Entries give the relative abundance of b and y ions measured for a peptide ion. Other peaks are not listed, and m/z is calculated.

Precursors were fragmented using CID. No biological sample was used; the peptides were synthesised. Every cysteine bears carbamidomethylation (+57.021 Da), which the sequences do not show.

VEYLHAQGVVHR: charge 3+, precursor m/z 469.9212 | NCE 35
(229.118, 0.06) (b2)
(411.246, 0.03) (y3)
(508.791, 0.08) (y9^2)
(567.336, 0.03) (y5)
(590.323, 1.00) (y10^2)
(654.844, 0.11) (y11^2)

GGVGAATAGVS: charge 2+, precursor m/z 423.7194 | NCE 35
(214.119, 0.12) (b3)
(262.140, 0.08) (y3)
(333.177, 0.79) (y4)
(342.177, 0.83) (b5)
(413.214, 0.71) (b6)
(434.225, 0.71) (y5)
(505.262, 1.00) (y6)
(514.262, 0.58) (b7)
(585.299, 0.17) (b8)
(633.320, 0.42) (y8)
(642.321, 0.04) (b9)
(741.389, 0.83) (b10)
(789.410, 0.04) (y10)

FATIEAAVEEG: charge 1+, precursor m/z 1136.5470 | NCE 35
(575.267, 0.05) (y6)
(633.324, 0.05) (b6)
(704.310, 0.23) (y7)
(803.430, 0.51) (b8)
(817.394, 0.01) (y8)
(918.441, 0.01) (y9)
(932.472, 0.50) (b9)
(1061.515, 1.00) (b10)

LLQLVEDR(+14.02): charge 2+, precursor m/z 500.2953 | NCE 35
(189.135, 0.07) (y1)
(227.175, 0.37) (b2)
(266.640, 0.05) (y4^2)
(304.162, 0.23) (y2)
(355.234, 0.58) (b3)
(387.211, 0.88) (y6^2)
(433.204, 0.89) (y3)
(443.753, 0.18) (y7^2)
(468.318, 0.47) (b4)
(532.273, 0.91) (y4)
(567.386, 0.46) (b5)
(645.357, 1.00) (y5)
(696.429, 0.10) (b6)
(773.415, 0.96) (y6)
(811.456, 0.04) (b7)
(886.499, 0.03) (y7)

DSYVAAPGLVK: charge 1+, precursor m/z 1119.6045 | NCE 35
(366.130, 0.02) (b3)
(465.198, 0.02) (b4)
(513.340, 1.00) (y5)
(536.235, 0.04) (b5)
(584.377, 0.21) (y6)
(607.272, 0.09) (b6)
(655.414, 0.27) (y7)
(704.325, 0.03) (b7)
(754.482, 0.12) (y8)
(761.346, 0.03) (b8)
(874.430, 0.24) (b9)
(917.545, 0.08) (y9)
(973.499, 0.16) (b10)
(1004.578, 0.44) (y10)

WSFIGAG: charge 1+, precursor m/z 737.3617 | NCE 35
(274.119, 0.01) (b2)
(317.182, 0.09) (y4)
(421.187, 0.18) (b3)
(464.250, 0.17) (y5)
(534.271, 0.48) (b4)
(551.282, 0.02) (y6)
(591.293, 0.24) (b5)
(662.330, 1.00) (b6)

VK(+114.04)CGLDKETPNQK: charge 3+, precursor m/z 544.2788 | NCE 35
(243.637, 0.07) (y4^2)
(275.171, 0.01) (y2)
(294.161, 0.01) (y5^2)
(336.679, 0.02) (b5^2)
(342.214, 0.10) (b2)
(358.682, 0.01) (y6^2)
(389.214, 0.05) (y3)
(394.192, 0.02) (b6^2)
(422.730, 0.16) (y7^2)
(458.239, 0.03) (b7^2)
(480.243, 0.08) (y8^2)
(486.267, 0.36) (y4)
(502.244, 0.06) (b3)
(522.761, 0.21) (b8^2)
(536.785, 0.03) (y9^2)
(559.266, 0.03) (b4)
(565.296, 0.11) (y10^2)
(573.285, 0.25) (b9^2)
(587.315, 0.25) (y5)
(621.811, 0.04) (b10^2)
(645.311, 1.00) (y11^2)
(672.350, 0.08) (b5)
(678.832, 0.06) (b11^2)
(716.357, 0.20) (y6)
(742.862, 0.20) (b12^2)
(766.380, 0.38) (y12^2)
(787.377, 0.20) (b6)
(844.452, 0.03) (y7)
(915.472, 0.02) (b7)
(959.479, 0.02) (y8)
(1145.562, 0.02) (b9)

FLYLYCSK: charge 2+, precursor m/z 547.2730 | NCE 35
(234.145, 0.03) (y2)
(261.160, 0.36) (b2)
(279.123, 0.04) (y4^2)
(335.665, 0.02) (y5^2)
(394.175, 0.15) (y3)
(417.197, 0.84) (y6^2)
(424.223, 0.12) (b3)
(473.739, 0.11) (y7^2)
(537.307, 1.00) (b4)
(557.239, 0.02) (y4)
(670.323, 0.03) (y5)
(700.370, 0.26) (b5)
(833.386, 0.35) (y6)
(946.470, 0.05) (y7)
(947.433, 0.15) (b7)

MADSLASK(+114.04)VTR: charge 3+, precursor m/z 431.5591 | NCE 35
(175.119, 0.13) (y1)
(203.085, 0.08) (b2)
(276.167, 0.14) (y2)
(309.190, 0.05) (y4^2)
(318.112, 0.08) (b3)
(352.706, 0.24) (y5^2)
(375.235, 0.21) (y3)
(388.225, 0.14) (y6^2)
(405.144, 0.04) (b4)
(444.767, 0.05) (y7^2)
(459.721, 0.02) (b8^2)
(488.283, 0.10) (y8^2)
(509.255, 0.02) (b9^2)
(518.228, 0.06) (b5)
(545.796, 0.70) (y9^2)
(559.779, 0.01) (b10^2)
(581.315, 1.00) (y10^2)
(589.265, 0.07) (b6)
(617.373, 0.04) (y4)
(676.297, 0.01) (b7)
(704.405, 0.08) (y5)
(775.442, 0.05) (y6)

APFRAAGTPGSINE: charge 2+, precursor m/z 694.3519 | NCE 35
(262.103, 0.08) (y2)
(375.187, 0.02) (y3)
(462.219, 0.02) (y4)
(472.267, 0.03) (b4)
(507.262, 0.02) (b11^2)
(519.241, 0.02) (y5)
(543.304, 0.05) (b5)
(563.804, 0.07) (b12^2)
(610.307, 0.01) (y12^2)
(614.341, 0.20) (b6)
(616.294, 1.00) (y6)
(620.825, 0.15) (b13^2)
(658.833, 0.05) (y13^2)
(671.362, 0.11) (b7)
(717.341, 0.06) (y7)
(772.410, 0.96) (b8)
(774.363, 0.11) (y8)
(845.400, 0.03) (y9)
(916.437, 0.03) (y10)
(926.484, 0.05) (b10)
(1013.516, 0.08) (b11)
(1072.538, 0.02) (y11)
(1126.600, 0.27) (b12)

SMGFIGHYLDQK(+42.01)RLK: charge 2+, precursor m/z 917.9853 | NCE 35
(276.101, 0.02) (b3)
(416.298, 0.08) (y3)
(423.170, 0.07) (b4)
(536.254, 0.03) (b5)
(553.322, 0.02) (y8^2)
(586.404, 0.18) (y4)
(593.275, 0.01) (b6)
(621.851, 0.10) (y9^2)
(625.287, 0.02) (b11^2)
(650.362, 0.23) (y10^2)
(706.904, 0.17) (y11^2)
(710.340, 0.01) (b12^2)
(714.462, 1.00) (y5)
(730.334, 0.25) (b7)
(780.438, 0.07) (y12^2)
(788.390, 0.40) (b13^2)
(808.949, 0.43) (y13^2)
(829.489, 0.28) (y6)
(844.932, 0.44) (b14^2)
(874.469, 0.10) (y14^2)
(893.397, 0.26) (b8)
(942.573, 0.34) (y7)
(1006.482, 0.15) (b9)
(1105.636, 0.47) (y8)
(1121.508, 0.81) (b10)
(1242.695, 0.20) (y9)
(1249.567, 0.04) (b11)
(1299.717, 0.56) (y10)
(1412.801, 0.07) (y11)
(1419.673, 0.11) (b12)
(1559.869, 0.02) (y12)
(1575.774, 0.01) (b13)
(1616.891, 0.06) (y13)
(1688.858, 0.09) (b14)

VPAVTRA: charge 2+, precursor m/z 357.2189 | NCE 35
(197.128, 0.10) (b2)
(259.158, 0.01) (y5^2)
(268.166, 0.05) (b3)
(307.685, 1.00) (y6^2)
(312.695, 0.06) (b6^2)
(347.204, 0.14) (y3)
(367.234, 0.02) (b4)
(446.272, 0.05) (y4)
(517.309, 0.27) (y5)
(614.362, 0.06) (y6)